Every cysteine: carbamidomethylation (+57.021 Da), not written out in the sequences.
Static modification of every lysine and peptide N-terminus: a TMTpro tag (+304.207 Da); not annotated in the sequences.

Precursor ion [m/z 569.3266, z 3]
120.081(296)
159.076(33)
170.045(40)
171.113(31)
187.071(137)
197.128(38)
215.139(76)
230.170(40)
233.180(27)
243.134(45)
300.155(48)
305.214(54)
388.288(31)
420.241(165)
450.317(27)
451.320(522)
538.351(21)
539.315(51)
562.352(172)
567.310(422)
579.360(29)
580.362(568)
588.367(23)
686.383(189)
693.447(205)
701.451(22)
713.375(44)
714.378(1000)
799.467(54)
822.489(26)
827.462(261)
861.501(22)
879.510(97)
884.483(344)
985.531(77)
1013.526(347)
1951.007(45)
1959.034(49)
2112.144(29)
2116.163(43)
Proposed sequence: DFFLGELEK (0.99)
Chemical formula: C68[13C]14H126N12[15N]4O22
Calculated monoisotopic mass: 1704.9584 Da
Precursor mass error: -0.2 ppm
Intensity explained: 91%
Organism: Rattus norvegicus
Measured neutral mass: 1704.958 Da
Residues whose order the peaks leave open: none
Fragment ions: 120.081 = immonium F, 159.076 = internal-GE-CO, 171.113 = internal-LG, 187.071 = internal-GE, 215.139 = internal-EL-CO, 243.134 = internal-EL, 300.155 = internal-LGE, 305.214 = whole tag, 420.241 = b1, 451.320 = y1, 539.315 = a2, 562.352 = y2-H2O, 567.310 = b2, 580.362 = y2, 686.383 = a3, 693.447 = y3, 714.378 = b3, 799.467 = a4, 822.489 = y4, 827.462 = b4, 861.501 = y5-H2O, 879.510 = y5, 884.483 = b5, 985.531 = a6, 1013.526 = b6

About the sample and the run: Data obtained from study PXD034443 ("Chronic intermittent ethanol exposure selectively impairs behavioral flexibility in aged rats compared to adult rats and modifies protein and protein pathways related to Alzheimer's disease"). The sample under study is from Rattus norvegicus. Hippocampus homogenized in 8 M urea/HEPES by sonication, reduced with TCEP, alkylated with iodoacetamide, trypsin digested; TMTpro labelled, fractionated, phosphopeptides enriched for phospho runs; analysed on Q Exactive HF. The digest was prepared with trypsin. Instrument used: Q Exactive HF.